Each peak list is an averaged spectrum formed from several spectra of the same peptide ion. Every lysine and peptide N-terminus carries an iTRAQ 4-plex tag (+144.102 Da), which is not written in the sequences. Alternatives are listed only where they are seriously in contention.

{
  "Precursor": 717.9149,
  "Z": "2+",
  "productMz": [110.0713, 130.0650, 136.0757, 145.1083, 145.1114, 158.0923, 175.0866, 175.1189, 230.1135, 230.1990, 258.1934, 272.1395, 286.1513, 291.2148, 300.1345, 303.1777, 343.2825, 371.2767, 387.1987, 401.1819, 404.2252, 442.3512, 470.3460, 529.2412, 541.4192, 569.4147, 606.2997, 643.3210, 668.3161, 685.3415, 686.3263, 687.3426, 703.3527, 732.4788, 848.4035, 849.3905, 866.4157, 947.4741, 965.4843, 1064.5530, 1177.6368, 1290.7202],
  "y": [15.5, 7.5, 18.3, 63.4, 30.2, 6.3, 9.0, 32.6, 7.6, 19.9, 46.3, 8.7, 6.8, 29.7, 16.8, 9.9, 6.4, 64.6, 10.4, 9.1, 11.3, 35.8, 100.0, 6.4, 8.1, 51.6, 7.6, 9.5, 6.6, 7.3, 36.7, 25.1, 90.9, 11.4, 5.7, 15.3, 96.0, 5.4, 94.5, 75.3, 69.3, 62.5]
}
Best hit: LLVVYPW[+15.9949]TQR
Conf.: very high
Elemental formula: C66[13C]3H107N16[15N]O16
Explained intensity: 84%
Order not shown by the fragments: none
Marked peaks: 136.0757 = Imm-Y | 145.1083 = intact tag | 158.0923 = y(1)-NH3+ | 175.1189 = y(1)+ | 230.1135 = TQ internal | 230.1990 = a(1)+ | 258.1934 = b(1)+ | 272.1395 = PW[+15.9949]-CO internal | 286.1513 = y(2)-NH3+ | 300.1345 = PW[+15.9949] internal | 303.1777 = y(2)+ | 343.2825 = a(2)+ | 371.2767 = b(2)+ | 387.1987 = y(3)-NH3+ | 401.1819 = PW[+15.9949]T internal | 404.2252 = y(3)+ | 442.3512 = a(3)+ | 470.3460 = b(3)+ | 529.2412 = PW[+15.9949]TQ internal | 541.4192 = a(4)+ | 569.4147 = b(4)+ | 606.2997 = y(4)+ | 685.3415 = y(5)-H2O+ | 686.3263 = y(5)-NH3+ | 703.3527 = y(5)+ | 732.4788 = b(5)+ | 848.4035 = y(6)-H2O+ | 849.3905 = y(6)-NH3+ | 866.4157 = y(6)+ | 947.4741 = y(7)-H2O+ | 965.4843 = y(7)+ | 1064.5530 = y(8)+ | 1177.6368 = y(9)+

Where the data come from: Organism(s): Plasmodium falciparum. Peptides were fragmented with HCD.